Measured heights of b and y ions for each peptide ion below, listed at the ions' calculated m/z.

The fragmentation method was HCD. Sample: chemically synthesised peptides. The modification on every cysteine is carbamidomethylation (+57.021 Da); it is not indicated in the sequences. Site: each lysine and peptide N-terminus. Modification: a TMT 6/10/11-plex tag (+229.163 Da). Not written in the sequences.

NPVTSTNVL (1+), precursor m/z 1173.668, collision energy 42
(344.213,1000) (b1)
(441.266,330) (b2)
(540.334,180) (b3)
(641.382,70) (b4)
(728.414,40) (b5)
(829.462,20) (b6)
(830.462,10) (y8)
(943.505,20) (b7)

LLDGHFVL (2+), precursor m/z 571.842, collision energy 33
(231.170,30) (y2)
(343.254,20) (b1)
(383.226,1000) (b5++)
(456.338,10) (b2)
(456.761,470) (b6++)
(506.295,110) (b7++)
(515.298,30) (y4)
(571.365,80) (b3)
(628.387,240) (b4)
(765.446,200) (b5)
(912.514,20) (b6)

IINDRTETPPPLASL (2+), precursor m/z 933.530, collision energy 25
(219.134,40) (y2)
(290.171,10) (y3)
(343.254,150) (b1)
(456.338,70) (b2)
(500.308,30) (y5)
(536.303,20) (b7++)
(570.381,20) (b3)
(586.827,40) (b8++)
(597.361,160) (y6)
(635.354,40) (b9++)
(683.880,250) (b10++)
(685.408,170) (b4)
(694.413,550) (y7)
(732.406,90) (b11++)
(788.948,520) (b12++)
(795.461,60) (y8)
(824.467,1000) (b13++)
(841.509,10) (b5)
(867.983,530) (b14++)
(942.557,20) (b6)
(1071.600,70) (b7)
(1172.647,280) (b8)
(1181.652,90) (y11)
(1269.700,10) (b9)
(1523.806,40) (y14)
(1576.890,10) (b12)

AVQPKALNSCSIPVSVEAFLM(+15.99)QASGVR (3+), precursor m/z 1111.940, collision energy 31
(175.119,60) (y1)
(301.207,70) (b1)
(331.209,40) (y3)
(400.276,90) (b2)
(418.241,40) (y4)
(489.278,20) (y5)
(491.826,30) (b5++)
(527.345,50) (b6++)
(528.334,150) (b3)
(583.887,90) (b7++)
(617.337,40) (y6)
(640.908,90) (b8++)
(684.424,50) (b9++)
(764.440,100) (b10++)
(803.917,70) (y15++)
(807.956,460) (b11++)
(860.459,20) (y16++)
(864.498,1000) (b12++)
(877.456,60) (y8)
(913.024,30) (b13++)
(962.558,140) (b14++)
(982.645,10) (b5)
(1006.074,50) (b15++)
(1024.524,70) (y9)
(1053.682,20) (b6)
(1055.608,50) (b16++)
(1095.562,90) (y10)
(1120.130,60) (b17++)
(1155.648,50) (b18++)
(1166.766,10) (b7)
(1224.604,90) (y11)
(1229.182,20) (b19++)
(1280.809,10) (b8)
(1285.724,20) (b20++)
(1323.673,50) (y12)
(1410.705,100) (y13)
(1509.773,20) (y14)
(1606.826,250) (y15)
(1614.904,20) (b11)
(1727.988,60) (b12)